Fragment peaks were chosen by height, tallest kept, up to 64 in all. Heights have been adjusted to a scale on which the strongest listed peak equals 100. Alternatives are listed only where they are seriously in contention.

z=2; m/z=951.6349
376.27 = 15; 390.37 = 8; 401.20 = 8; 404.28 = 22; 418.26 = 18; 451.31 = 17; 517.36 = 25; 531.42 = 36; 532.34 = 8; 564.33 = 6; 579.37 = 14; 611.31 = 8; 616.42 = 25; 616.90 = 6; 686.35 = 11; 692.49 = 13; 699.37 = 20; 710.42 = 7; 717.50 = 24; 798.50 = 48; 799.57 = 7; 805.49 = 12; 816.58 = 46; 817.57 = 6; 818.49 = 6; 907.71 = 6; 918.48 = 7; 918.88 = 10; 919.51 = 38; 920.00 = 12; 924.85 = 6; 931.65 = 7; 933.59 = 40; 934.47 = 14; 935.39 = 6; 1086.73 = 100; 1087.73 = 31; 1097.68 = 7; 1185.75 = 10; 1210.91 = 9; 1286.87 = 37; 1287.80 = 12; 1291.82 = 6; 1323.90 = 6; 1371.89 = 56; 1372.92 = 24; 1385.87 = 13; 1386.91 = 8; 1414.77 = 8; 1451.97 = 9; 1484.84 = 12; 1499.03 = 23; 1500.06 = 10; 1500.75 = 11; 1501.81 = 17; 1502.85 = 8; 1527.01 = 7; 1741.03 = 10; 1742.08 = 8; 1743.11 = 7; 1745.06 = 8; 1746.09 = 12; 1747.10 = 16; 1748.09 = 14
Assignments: y1 +K[+304.2071] (451.31), y2 +Q (579.37), y3 +L (692.49), y4 +L (805.49), y7 +PLA (1086.73), y8 +V (1185.75), y9 +T (1286.87), y10 +V (1385.87), y11 +L (1499.03), b1 +[+304.2071]-V (404.28), b2 +L (517.36), b3 +V (616.42), b4 +T (717.50), b5 +V (816.58), b8 +PLA (1097.68), b9 +L (1210.91), b10 +L (1323.90), b11 +Q (1451.97), b4-H2O (699.37), b5-H2O (798.50), a1 (376.27), b5 iso1 (817.57), y7 iso1 (1087.73), y9 iso1 (1287.80), y10 iso1 (1386.91), y11 iso1 (1500.06)
Proposed peptide: [+304.2071]-VLVTVPLALLQK[+304.2071] (almost certain)
Chemical formula: C78[13C]14H162N16[15N]4O21
Precursor mass error: -1.2 ppm
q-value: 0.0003
From protein: Lysine-specific histone demethylase 2 (KDM1B, Q8NB78)
Position in protein: 623-634
Species: Homo sapiens

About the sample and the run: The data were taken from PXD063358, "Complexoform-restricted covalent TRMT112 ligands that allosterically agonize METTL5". The sample was obtained from Homo sapiens. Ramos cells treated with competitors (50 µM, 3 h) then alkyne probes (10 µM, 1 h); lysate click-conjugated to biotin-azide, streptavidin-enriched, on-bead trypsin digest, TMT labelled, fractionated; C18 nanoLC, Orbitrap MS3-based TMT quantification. Sample conditions: strain: Ramos; material: cells; extract: streptavidin enrichment of probe-labelled proteins (protein-directed ABPP); method: TMT multiplex, MS3, Orbitrap; multiplexed conditions: DMSO or competitors FWG-1A, FWG-1B, FWG-2A, FWG-2B (50 µM, 3 h) followed by alkyne probes FWG-3A, FWG-3B, FWG-4A, FWG-4B (10 µM, 1 h); fraction: 03. The digestion used trypsin. The data were collected using CID fragmentation. Fragment masses are of low resolution, good to about 0.5 m/z.